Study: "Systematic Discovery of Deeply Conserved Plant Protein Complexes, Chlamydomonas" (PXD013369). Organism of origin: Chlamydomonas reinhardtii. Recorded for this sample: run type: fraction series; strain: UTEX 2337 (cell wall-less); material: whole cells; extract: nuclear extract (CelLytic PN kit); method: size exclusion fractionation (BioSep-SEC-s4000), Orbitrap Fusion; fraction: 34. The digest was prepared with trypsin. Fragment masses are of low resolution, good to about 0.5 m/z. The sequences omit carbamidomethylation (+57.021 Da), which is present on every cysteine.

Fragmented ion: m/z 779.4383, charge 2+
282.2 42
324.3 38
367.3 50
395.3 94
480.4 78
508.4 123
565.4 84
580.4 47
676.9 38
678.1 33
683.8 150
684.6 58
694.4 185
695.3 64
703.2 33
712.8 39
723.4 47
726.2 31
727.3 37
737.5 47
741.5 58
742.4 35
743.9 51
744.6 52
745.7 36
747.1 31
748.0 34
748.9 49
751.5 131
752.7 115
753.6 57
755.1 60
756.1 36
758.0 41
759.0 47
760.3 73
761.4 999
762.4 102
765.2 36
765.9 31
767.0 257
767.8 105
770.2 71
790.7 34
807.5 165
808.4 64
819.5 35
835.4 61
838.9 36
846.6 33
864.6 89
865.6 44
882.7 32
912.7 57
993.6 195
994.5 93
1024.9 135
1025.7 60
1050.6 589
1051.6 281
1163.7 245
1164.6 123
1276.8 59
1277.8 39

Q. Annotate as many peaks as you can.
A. [(580.4, "y4"), (694.4, "y5"), (807.5, "y6"), (993.6, "y7"), (1050.6, "y8"), (1163.7, "y9"), (1276.8, "y10"), (743.9, "y12++"), (282.2, "b3"), (395.3, "b4"), (508.4, "b5"), (565.4, "b6"), (751.5, "b7"), (864.6, "b8"), (846.6, "b8-H2O"), (367.3, "a4"), (480.4, "a5"), (695.3, "y5 isotope"), (808.4, "y6 isotope"), (865.6, "b8 isotope"), (994.5, "y7 isotope"), (1051.6, "y8 isotope"), (1164.6, "y9 isotope"), (1277.8, "y10 isotope")]

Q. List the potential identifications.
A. APLLLGWLNYLER
Confidence: 0.99